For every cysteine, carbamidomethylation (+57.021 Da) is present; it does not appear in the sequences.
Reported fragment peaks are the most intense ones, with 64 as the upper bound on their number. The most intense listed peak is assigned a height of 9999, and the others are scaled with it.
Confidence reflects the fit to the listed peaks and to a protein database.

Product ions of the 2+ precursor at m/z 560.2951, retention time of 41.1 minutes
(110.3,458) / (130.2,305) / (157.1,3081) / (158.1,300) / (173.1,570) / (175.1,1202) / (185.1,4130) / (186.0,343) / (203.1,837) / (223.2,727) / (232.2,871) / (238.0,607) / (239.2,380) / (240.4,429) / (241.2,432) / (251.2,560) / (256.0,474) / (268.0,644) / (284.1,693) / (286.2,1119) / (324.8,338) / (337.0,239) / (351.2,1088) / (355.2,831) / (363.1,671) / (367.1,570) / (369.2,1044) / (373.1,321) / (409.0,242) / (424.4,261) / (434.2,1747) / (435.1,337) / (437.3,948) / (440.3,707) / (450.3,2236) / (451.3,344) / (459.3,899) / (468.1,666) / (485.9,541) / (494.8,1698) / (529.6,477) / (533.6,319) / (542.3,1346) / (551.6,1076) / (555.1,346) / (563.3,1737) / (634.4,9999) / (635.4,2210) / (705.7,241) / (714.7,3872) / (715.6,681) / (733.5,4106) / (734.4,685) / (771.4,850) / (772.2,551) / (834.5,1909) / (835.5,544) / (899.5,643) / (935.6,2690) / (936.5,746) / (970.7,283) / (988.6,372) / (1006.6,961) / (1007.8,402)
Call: IATTVAEAMGR [confident]
Molecular formula: C46H82N14O16S
Theoretical neutral mass: 1118.5754 Da
Precursor error: +0.2 ppm
Matched intensity: 62%
Backbone bonds with an ion: 10 of 10
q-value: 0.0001
Stretches of unproven order: none
Peak annotations: 157.1 (a2 or y1-18), 175.1 (y1), 185.1 (b2), 232.2 (y2), 286.2 (b3), 363.1 (y3), 369.2 (b4-18), 434.2 (y4), 435.1 (y4 isotope), 459.3 (y9-18^2+), 494.8 (y10-18^2+), 551.6 (parent-18^2+), 563.3 (y5), 634.4 (y6), 635.4 (y6 isotope), 733.5 (y7), 734.4 (y7 isotope), 834.5 (y8), 835.5 (y8 isotope), 935.6 (y9), 936.5 (y9 isotope), 988.6 (y10-18), 1006.6 (y10), 1007.8 (y10 isotope)

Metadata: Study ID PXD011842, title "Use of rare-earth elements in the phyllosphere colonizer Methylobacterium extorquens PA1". Organism: Methylorubrum extorquens PA1. Recorded for this sample: strain: PA1; material: bacterial cells. Proteolytic enzyme: trypsin. Spectra were acquired by HCD fragmentation; the instrument was Orbitrap Fusion. Low-resolution MS/MS; allow 0.5 m/z on fragment masses.